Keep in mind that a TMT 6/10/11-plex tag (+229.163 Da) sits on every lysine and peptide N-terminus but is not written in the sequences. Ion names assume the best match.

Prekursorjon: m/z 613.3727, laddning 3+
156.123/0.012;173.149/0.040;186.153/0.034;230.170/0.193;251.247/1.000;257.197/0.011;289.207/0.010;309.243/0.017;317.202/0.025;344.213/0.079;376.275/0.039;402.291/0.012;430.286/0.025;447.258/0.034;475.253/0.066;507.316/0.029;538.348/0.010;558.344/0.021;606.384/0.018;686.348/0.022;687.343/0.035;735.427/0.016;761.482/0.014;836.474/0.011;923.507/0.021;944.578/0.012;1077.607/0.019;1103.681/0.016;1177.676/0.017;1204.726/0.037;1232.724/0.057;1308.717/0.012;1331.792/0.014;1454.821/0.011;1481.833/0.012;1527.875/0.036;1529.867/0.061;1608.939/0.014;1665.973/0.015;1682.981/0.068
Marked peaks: 376.275 = y1 | 507.316 = y2 | 606.384 = y3 | 735.427 = y4 | 836.474 = y5 | 923.507 = y6 | 317.202 = b1 | 430.286 = b2 | 558.344 = b3 | 1103.681 = b6 | 1232.724 = b7 | 1331.792 = b8 | 289.207 = a1 | 402.291 = a2 | 1204.726 = a7 | 230.170 = cleaved tag
Peptide matches:
* SLQKSTEVMK (0.90)
Calculated mass: 1837.0952 Da | Mass error: +0.6 ppm | Matched intensity: 25% | Cleavages seen: 9 of 9 | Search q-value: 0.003 | Source protein: Charged multivesicular body protein 3 (CHMP3, Q9Y3E7) | Organism: Homo sapiens

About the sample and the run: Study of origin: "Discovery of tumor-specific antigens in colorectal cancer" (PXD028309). The sample comes from Homo sapiens. CHAPS lysis, W6/32 anti-HLA class I immunoprecipitation of MHC I peptides, TMT labeling (TMT6plex cell lines, TMT10plex tissues), C18 desalting; nanoLC C18 106-min gradient, Orbitrap Exploris 480 positive mode DDA top20. The sample: material: colon tissue (tumor and matched normal adjacent tissue); clinical group: colorectal cancer patient; extract: MHC class I immunoprecipitation (W6/32); tmt channels: normal adjacent tissue (126) and tumor (127N). Enzymatic digestion was performed using trypsin. MS used: Orbitrap Exploris 480.